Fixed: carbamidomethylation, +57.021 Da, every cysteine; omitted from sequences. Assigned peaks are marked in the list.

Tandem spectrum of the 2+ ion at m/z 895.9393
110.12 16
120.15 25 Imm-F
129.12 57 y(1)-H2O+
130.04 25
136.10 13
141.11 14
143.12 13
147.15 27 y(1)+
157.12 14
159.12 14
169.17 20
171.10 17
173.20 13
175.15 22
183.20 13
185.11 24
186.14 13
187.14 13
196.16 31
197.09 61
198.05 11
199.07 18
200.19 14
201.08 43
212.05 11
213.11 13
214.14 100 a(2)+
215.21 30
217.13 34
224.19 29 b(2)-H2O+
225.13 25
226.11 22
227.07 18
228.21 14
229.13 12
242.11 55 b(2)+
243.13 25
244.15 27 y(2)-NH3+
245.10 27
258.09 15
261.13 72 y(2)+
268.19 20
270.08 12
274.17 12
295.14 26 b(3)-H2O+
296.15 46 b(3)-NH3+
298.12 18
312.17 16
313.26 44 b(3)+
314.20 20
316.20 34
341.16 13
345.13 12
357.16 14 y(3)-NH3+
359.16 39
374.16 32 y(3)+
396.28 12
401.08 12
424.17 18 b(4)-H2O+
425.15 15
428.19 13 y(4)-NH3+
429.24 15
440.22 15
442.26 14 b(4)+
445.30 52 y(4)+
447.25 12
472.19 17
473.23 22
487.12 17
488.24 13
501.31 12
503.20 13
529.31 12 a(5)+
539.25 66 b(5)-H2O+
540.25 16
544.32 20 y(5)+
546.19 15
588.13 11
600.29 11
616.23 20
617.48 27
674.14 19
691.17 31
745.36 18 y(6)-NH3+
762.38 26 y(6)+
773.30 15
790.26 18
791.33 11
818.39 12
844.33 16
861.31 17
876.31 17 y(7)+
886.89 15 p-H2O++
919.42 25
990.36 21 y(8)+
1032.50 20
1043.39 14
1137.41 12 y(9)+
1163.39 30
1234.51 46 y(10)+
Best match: QLAEDPFNNW(diox)VALNK (good, 90%)
Modifications: dioxidation on W10; Formula: C80H119N21O26; Calculated monoisotopic mass: 1789.8635 Da; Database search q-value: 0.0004; Order not shown by the fragments: Q1-L2

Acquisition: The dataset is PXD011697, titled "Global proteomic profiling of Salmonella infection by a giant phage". The analysed material came from Salmonella phage SPN3US. The protease here was trypsin. Note that the instrument was Orbitrap Fusion Lumos. Expect fragment mass errors of up to 0.5 m/z.